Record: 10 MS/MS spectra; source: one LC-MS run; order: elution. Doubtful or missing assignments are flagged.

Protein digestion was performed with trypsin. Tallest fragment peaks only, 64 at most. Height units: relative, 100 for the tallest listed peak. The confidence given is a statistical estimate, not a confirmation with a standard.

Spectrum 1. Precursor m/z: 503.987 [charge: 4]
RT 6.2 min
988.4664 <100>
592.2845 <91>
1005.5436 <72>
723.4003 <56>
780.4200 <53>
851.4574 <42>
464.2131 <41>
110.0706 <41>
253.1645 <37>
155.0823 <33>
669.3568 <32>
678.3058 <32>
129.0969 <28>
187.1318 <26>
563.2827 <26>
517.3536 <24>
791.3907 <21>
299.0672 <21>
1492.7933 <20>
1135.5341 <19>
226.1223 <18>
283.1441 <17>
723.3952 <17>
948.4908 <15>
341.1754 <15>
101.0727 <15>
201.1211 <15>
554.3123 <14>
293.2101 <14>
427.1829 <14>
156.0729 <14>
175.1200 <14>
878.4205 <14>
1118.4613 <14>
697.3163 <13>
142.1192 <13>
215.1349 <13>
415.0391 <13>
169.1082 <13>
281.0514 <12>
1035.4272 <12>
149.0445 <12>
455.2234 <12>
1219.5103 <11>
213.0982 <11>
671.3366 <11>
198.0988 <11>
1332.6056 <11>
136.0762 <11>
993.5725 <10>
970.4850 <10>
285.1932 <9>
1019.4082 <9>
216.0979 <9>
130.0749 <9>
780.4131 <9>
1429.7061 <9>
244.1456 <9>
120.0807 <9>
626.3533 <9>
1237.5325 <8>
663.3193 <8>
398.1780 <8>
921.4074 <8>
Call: LTVASHEEMHNTAPPGQGH (fairly high)
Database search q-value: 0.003
Ions assigned: 213.0982 is y_2, 398.1780 is y_4, 592.2845 is y_6, 663.3193 is y_7, 878.4205 is y_9, 215.1349 is b_2, 1135.5341 is b_10, 1332.6056 is b_12-H2O, 110.0706 is immonium H

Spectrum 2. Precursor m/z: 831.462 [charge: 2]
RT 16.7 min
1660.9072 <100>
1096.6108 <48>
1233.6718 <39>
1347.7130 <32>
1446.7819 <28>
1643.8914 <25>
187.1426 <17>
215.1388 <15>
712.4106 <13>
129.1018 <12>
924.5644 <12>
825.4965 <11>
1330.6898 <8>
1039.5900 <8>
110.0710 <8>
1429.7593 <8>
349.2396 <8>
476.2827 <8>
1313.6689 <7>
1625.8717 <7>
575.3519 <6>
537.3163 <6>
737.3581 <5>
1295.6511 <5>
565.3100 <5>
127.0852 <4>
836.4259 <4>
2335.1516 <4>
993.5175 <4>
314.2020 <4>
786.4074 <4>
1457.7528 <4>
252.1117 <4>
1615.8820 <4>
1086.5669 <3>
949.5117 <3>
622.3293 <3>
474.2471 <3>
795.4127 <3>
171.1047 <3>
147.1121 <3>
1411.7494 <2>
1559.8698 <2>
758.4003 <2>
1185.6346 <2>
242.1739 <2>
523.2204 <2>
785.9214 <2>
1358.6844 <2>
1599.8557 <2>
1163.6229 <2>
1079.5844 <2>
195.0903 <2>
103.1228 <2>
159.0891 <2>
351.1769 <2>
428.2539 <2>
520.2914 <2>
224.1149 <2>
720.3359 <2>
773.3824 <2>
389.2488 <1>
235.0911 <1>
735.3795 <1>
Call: TIVNHGDVLHVSTLR as its M+1 isotope (high)
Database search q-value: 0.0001
Ions assigned: 389.2488 is y_3, 476.2827 is y_4, 575.3519 is y_5, 712.4106 is y_6, 825.4965 is y_7, 924.5644 is y_8, 1039.5900 is y_9, 1096.6108 is y_10, 1233.6718 is y_11, 1347.7130 is y_12, 1446.7819 is y_13, 1559.8698 is y_14, 215.1388 is b_2, 428.2539 is b_4, 565.3100 is b_5, 622.3293 is b_6, 737.3581 is b_7, 836.4259 is b_8, 949.5117 is b_9, 1086.5669 is b_10, 1185.6346 is b_11, 1079.5844 is y_10-NH3, 1330.6898 is y_12-NH3, 1429.7593 is y_13-NH3, 720.3359 is b_7-NH3, 187.1426 is a_2, 537.3163 is a_5, 1660.9072 is precursor, 224.1149 is int NH-CO, 252.1117 is int NH, 351.1769 is int VNH, 110.0710 is immonium H

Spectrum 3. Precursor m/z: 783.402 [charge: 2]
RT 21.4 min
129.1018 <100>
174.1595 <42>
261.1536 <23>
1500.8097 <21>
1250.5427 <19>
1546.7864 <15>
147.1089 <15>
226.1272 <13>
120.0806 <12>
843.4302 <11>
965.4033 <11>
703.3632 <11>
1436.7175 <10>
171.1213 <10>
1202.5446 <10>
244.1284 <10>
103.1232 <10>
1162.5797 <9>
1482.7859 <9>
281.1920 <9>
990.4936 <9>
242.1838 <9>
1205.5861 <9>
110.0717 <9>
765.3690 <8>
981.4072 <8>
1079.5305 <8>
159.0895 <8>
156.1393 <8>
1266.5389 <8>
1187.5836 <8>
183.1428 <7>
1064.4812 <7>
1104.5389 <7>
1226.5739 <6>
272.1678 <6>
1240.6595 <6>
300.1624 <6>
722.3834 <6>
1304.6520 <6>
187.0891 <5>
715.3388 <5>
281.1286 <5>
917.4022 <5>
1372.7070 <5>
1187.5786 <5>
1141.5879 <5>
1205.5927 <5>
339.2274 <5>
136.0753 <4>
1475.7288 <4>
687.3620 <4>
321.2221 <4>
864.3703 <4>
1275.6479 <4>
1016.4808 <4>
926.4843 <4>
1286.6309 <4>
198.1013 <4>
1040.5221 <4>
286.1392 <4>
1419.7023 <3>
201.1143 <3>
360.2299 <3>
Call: KPIM(+15.99)DEIFNTVNK as its M+1 isotope (fairly high)
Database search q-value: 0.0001
Ions assigned: 261.1536 is y_2, 360.2299 is y_3, 722.3834 is y_6, 1079.5305 is y_9, 1226.5739 is y_10, 1436.7175 is y_12, 843.4302 is b_7, 990.4936 is b_8, 1104.5389 is b_9, 1205.5861 is b_10, 1304.6520 is b_11, 129.1018 is y_1-H2O, 244.1284 is y_2-NH3, 1162.5797 is y_10-CH4SO, 1372.7070 is y_12-CH4SO, 1419.7023 is y_12-NH3, 321.2221 is b_3-H2O, 1141.5879 is b_10-CH4SO, 1187.5786 is b_10-H2O, 1240.6595 is b_11-CH4SO, 1286.6309 is b_11-H2O, 120.0806 is immonium F

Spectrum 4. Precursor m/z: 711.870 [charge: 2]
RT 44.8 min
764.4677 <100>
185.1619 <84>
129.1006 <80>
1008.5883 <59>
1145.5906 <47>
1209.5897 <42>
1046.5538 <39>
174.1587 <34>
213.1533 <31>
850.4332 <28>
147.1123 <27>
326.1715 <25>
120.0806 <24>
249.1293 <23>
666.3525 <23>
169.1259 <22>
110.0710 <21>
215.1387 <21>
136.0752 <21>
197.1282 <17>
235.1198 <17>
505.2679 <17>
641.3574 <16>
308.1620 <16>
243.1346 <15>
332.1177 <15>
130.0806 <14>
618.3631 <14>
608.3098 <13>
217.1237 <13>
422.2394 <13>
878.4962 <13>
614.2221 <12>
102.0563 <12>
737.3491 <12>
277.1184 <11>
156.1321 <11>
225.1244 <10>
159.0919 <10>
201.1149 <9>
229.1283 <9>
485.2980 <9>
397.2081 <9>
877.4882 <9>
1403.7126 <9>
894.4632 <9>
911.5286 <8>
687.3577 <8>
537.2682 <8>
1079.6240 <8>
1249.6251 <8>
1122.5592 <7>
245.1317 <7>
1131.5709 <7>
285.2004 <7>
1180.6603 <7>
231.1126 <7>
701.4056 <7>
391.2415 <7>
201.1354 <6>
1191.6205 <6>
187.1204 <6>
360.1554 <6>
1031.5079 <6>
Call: LVSDEIM(+15.99)INMIK as its M+1 isotope (medium)
Ions assigned: 147.1123 is y_1, 391.2415 is y_3, 618.3631 is y_5, 878.4962 is y_7, 1122.5592 is y_9, 1209.5897 is y_10, 1031.5079 is b_9, 701.4056 is y_6-CH4SO, 1145.5906 is y_10-CH4SO, 397.2081 is b_4-H2O, 185.1619 is a_2, 102.0563 is immonium E

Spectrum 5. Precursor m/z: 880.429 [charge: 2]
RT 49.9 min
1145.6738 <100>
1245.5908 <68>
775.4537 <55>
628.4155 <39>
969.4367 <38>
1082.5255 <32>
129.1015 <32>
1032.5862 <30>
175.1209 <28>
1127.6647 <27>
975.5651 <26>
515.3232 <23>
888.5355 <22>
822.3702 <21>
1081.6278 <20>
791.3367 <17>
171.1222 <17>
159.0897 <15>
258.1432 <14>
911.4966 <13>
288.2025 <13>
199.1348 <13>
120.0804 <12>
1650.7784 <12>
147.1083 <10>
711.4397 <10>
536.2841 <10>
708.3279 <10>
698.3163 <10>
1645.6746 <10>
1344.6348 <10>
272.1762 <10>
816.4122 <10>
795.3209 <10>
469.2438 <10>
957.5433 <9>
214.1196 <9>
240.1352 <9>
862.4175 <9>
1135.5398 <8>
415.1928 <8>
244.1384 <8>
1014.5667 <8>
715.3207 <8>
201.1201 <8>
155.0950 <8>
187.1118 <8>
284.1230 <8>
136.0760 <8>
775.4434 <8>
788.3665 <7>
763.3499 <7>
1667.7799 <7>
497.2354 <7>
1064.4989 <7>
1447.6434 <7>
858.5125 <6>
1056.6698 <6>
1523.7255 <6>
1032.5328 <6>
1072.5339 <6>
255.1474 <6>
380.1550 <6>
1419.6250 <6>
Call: VGGSNVYLFNGDFVDR as its M+1 isotope (high)
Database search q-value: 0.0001
Ions assigned: 175.1209 is y_1, 536.2841 is y_4, 708.3279 is y_6, 822.3702 is y_7, 969.4367 is y_8, 1082.5255 is y_9, 1245.5908 is y_10, 1344.6348 is y_11, 214.1196 is b_3, 415.1928 is b_5, 1064.4989 is y_9-H2O, 497.2354 is b_6-NH3, 129.1015 is a_2, 120.0804 is immonium F, 136.0760 is immonium Y

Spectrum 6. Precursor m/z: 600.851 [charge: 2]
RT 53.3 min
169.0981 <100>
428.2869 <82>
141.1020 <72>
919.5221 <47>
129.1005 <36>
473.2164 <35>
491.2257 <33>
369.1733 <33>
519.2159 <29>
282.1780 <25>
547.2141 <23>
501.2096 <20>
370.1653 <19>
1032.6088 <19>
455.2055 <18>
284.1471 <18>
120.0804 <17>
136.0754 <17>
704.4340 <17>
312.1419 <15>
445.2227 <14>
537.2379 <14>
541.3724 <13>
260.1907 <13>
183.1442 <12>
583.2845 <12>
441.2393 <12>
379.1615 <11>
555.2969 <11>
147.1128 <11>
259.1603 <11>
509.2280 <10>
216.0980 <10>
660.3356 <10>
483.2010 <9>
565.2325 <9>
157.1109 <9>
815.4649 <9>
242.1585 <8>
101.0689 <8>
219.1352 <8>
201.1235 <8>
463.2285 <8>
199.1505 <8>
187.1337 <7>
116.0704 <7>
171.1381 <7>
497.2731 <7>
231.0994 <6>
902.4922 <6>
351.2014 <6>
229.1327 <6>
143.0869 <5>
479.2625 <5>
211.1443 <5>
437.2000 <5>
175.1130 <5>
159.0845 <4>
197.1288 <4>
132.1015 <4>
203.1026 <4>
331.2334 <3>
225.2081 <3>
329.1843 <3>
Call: (+26.02)-AALSQYLPALK (fairly high)
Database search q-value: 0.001
Ions assigned: 147.1128 is y_1, 331.2334 is y_3, 428.2869 is y_4, 541.3724 is y_5, 704.4340 is y_6, 919.5221 is y_8, 1032.6088 is y_9, 169.0981 is b_2, 282.1780 is b_3, 497.2731 is b_5, 660.3356 is b_6, 129.1005 is y_1-H2O, 815.4649 is y_7-NH3, 902.4922 is y_8-NH3, 351.2014 is b_4-H2O, 479.2625 is b_5-H2O, 141.1020 is a_2, 201.1235 is int LS, 211.1443 is int LP, 216.0980 is int SQ, 329.1843 is int LSQ, 379.1615 is int SQY, 136.0754 is immonium Y

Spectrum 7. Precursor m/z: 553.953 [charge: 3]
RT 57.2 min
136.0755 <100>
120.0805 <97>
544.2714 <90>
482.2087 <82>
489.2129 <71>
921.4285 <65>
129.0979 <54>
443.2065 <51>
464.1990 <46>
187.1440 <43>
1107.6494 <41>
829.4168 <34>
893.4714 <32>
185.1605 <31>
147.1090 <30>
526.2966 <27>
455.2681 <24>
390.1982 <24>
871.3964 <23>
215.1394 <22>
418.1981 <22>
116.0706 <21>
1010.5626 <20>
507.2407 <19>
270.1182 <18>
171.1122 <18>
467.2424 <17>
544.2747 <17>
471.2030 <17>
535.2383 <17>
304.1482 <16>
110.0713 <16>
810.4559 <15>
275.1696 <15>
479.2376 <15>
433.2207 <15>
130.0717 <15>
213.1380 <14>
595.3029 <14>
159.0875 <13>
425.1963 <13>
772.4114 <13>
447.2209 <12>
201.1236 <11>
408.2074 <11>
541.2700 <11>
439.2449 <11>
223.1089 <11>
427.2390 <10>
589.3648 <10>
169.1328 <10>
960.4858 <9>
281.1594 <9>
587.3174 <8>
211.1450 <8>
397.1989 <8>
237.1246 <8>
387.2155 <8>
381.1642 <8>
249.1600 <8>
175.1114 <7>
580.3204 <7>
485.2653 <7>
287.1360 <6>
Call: TLLYGGLFSYPGDQK as its M+1 isotope (medium)
Ions assigned: 275.1696 is y_2, 390.1982 is y_3, 447.2209 is y_4, 544.2714 is y_5, 215.1394 is b_2, 587.3174 is b_6-H2O, 187.1440 is a_2, 120.0805 is immonium F, 136.0755 is immonium Y

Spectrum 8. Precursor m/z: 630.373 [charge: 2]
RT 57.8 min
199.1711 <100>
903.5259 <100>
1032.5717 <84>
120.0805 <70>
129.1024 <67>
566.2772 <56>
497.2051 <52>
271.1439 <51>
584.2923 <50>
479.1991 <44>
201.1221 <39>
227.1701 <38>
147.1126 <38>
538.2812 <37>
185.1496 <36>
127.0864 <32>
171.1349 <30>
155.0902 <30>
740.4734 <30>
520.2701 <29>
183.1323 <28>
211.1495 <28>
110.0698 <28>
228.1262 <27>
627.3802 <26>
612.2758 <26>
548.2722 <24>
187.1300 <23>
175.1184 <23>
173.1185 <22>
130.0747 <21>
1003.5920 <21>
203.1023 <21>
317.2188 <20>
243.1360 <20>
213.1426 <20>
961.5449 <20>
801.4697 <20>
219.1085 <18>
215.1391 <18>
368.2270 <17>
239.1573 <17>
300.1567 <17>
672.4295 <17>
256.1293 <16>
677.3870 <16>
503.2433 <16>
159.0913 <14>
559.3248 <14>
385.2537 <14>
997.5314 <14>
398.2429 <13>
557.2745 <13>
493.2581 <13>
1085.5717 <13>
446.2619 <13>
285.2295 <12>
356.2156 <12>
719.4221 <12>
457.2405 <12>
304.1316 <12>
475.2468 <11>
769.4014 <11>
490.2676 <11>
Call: ILEYIEIPLR as its M+1 isotope (high)
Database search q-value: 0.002
Ions assigned: 175.1184 is y_1, 385.2537 is y_3, 627.3802 is y_5, 740.4734 is y_6, 903.5259 is y_7, 1032.5717 is y_8, 356.2156 is b_3, 368.2270 is y_3-NH3

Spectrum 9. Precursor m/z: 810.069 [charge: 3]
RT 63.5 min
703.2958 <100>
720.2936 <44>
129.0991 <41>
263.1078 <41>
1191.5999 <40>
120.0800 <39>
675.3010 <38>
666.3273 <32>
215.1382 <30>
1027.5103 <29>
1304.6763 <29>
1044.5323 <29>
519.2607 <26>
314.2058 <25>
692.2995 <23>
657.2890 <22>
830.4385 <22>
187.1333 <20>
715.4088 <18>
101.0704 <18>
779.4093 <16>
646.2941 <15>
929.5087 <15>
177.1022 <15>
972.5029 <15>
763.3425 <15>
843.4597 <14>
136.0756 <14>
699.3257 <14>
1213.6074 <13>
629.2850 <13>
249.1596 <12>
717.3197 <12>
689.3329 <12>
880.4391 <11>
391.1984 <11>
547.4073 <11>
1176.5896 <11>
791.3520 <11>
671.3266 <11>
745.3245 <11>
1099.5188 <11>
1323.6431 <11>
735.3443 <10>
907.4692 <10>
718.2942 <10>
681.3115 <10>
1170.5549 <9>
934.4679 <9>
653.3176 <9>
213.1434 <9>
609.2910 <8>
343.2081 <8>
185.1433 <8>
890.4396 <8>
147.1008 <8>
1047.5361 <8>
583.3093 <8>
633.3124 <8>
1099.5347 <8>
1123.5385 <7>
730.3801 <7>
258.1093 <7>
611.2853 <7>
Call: GFPIKEDFLEQSEELFGAKPM(+15.99) (medium) / GFPIKEDFLEQSEELFGAKP(+15.99)M (very low)
Ions assigned (best match): 263.1078 is y_2, 391.1984 is y_3, 519.2607 is y_5, 666.3273 is y_6, 779.4093 is y_7, 934.4679 is b_8, 1047.5361 is b_9, 1176.5896 is b_10, 1304.6763 is b_11, 715.4088 is y_7-CH4SO, 890.4396 is y_8-H2O, 1123.5385 is b_20-NH3++, 177.1022 is a_2, 583.3093 is int PIKED, 730.3801 is int PIKEDF, 101.0704 is immonium Q, 120.0800 is immonium F

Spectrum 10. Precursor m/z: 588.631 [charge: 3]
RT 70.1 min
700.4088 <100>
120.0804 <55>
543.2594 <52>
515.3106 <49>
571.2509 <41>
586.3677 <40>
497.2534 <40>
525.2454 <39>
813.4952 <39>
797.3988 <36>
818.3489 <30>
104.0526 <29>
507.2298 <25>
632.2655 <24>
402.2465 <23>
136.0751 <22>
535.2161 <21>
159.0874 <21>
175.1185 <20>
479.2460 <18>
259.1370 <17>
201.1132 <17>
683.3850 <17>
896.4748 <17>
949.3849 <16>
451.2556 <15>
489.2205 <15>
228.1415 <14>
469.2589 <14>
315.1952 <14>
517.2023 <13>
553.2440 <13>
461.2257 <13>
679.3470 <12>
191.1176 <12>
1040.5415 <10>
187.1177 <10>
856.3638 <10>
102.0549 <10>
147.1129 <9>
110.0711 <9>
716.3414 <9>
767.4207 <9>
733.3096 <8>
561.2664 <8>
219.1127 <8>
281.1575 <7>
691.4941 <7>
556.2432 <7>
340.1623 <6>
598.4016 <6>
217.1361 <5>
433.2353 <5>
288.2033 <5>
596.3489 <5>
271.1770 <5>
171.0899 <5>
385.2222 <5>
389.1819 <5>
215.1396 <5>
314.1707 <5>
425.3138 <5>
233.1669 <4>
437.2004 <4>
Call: NPQYEWMLNALNLR as its M+2 isotope (high)
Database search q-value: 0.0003
Ions assigned: 175.1185 is y_1, 288.2033 is y_2, 402.2465 is y_3, 586.3677 is y_5, 700.4088 is y_6, 813.4952 is y_7, 340.1623 is b_3, 632.2655 is b_5, 818.3489 is b_6, 949.3849 is b_7, 271.1770 is y_2-NH3, 385.2222 is y_3-NH3, 683.3850 is y_6-NH3, 389.1819 is int PQY, 102.0549 is immonium E, 104.0526 is immonium M, 136.0751 is immonium Y